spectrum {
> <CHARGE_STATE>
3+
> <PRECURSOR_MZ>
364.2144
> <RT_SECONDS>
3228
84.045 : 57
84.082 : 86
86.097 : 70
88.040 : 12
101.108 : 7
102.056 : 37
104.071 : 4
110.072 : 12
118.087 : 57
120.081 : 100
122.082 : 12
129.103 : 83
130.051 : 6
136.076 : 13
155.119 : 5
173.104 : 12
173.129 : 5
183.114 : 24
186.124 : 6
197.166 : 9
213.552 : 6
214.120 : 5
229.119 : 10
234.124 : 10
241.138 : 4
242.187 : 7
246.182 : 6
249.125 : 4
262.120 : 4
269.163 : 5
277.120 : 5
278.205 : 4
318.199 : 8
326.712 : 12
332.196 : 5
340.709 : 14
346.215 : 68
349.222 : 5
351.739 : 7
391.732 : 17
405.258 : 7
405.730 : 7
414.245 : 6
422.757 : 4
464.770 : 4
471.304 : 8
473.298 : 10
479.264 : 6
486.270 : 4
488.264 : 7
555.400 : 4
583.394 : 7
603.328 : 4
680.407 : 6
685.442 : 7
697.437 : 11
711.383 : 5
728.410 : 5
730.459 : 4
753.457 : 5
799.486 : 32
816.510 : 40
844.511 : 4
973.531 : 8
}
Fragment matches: {"118.087": "y1 +V", "242.187": "b2 +KL", "583.394": "b5 +KNV", "697.437": "b6 +N", "349.222": "b6++", "844.511": "b7 +F", "422.757": "b7++", "229.119": "y2-H2O", "680.407": "b6-NH3", "340.709": "b6-NH3++", "414.245": "b7-NH3++", "101.108": "a1", "555.400": "a5", "816.510": "a7", "84.045": "immonium E-H2O", "84.082": "immonium K-NH3", "86.097": "immonium L/I", "102.056": "immonium E", "120.081": "immonium F"}
ID: KLKNVNFEV 0.99
Mods: none; Theoretical neutral mass: 1089.6182 Da; Precursor error: +2.9 ppm; Bond coverage: 5 of 8; Protein: DNA polymerase kappa (POLK, Q9UBT6); Neutral mass: 1089.621 Da

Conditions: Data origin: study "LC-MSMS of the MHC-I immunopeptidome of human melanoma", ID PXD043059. The sample analysed here came from Homo sapiens. Conditions of this sample: extract: MHC class I immunoprecipitated peptides. The peptides were not produced by a protease digestion step. Mass spectrometer: orbitrap.